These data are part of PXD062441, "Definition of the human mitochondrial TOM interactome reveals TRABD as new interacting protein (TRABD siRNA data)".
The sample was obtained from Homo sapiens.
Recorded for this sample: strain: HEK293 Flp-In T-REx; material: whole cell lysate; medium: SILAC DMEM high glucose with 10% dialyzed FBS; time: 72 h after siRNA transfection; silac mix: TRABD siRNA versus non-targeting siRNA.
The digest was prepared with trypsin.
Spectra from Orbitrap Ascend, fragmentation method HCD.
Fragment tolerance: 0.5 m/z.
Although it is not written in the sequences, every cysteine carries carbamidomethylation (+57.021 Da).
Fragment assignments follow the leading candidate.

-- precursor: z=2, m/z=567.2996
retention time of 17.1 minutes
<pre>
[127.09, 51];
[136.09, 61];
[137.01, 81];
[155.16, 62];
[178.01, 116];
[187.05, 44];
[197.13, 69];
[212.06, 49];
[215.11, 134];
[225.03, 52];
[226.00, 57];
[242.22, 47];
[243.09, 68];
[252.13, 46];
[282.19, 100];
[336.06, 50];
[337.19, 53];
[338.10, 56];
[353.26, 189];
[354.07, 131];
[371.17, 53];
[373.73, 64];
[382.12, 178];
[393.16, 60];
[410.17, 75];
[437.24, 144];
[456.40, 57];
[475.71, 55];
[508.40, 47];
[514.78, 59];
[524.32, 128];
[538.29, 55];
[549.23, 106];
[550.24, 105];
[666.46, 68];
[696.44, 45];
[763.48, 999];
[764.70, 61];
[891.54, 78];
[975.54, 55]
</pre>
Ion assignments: 282.19 (y2 +PR[+10.0083]); 410.17 (y3 +Q); 538.29 (y4 +Q); 666.46 (y5 +Q); 763.48 (y6 +P); 382.12 (y6 2+); 891.54 (y7 +Q); 243.09 (b2 +EL); 371.17 (b3 +Q); 393.16 (y3-NH3); 225.03 (b2-H2O); 353.26 (b3-H2O); 215.11 (a2); 696.44 (a6)
Candidate: ELQPQQQPR[+10.0083]
Probability correct: 99%
Runners-up: none found
Mods: a heavy SILAC label on R9 | Formula: C41[13C]6H78N12[15N]4O16 | Calculated mass: 1132.5864 Da | Bond coverage: 6 of 8 | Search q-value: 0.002 | From protein: Afadin (AFDN, P55196) | Residues: 1480-1488 | Observed mass: 1132.585 Da | Residues the ladder does not order: E1-L2, P8-R9